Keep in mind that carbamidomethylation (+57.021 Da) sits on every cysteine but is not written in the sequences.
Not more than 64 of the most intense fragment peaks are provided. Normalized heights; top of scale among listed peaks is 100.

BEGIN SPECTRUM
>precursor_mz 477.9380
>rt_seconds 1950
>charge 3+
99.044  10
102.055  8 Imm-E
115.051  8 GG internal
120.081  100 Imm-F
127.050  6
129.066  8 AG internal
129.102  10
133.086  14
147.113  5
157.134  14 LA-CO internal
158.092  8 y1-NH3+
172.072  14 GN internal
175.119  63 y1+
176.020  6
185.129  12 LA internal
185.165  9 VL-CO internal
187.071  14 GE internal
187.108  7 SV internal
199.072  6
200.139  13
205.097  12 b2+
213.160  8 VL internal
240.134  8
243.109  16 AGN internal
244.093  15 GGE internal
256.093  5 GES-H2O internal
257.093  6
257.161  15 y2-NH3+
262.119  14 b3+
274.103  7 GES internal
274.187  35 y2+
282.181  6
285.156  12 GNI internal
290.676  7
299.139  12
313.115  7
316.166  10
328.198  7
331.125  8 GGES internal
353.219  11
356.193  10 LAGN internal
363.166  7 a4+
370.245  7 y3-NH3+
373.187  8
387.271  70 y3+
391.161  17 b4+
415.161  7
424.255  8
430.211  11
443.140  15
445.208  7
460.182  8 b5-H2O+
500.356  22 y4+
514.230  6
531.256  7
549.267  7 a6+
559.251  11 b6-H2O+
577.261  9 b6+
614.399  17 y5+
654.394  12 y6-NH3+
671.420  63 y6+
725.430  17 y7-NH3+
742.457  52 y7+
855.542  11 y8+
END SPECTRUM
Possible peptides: {"FGGESVLAGNIIVR": 0.99}
PTMs: none; Elemental formula: C64H106N18O19; Calculated mass: 1430.7882 Da; Mass error: +2.8 ppm; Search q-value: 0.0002; From protein: Large ribosomal subunit protein bL27 (rpmA, A0A191W196); Residues: 26-39; Taxon: Vibrio anguillarum; Neutral mass: 1430.792 Da; Order not fixed by the main ion series: F1-G2, S5-V6

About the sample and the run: Species of origin: Vibrio anguillarum. Digestion protease: trypsin. For these measurements the instrument was Q Exactive and fragmentation was done by HCD.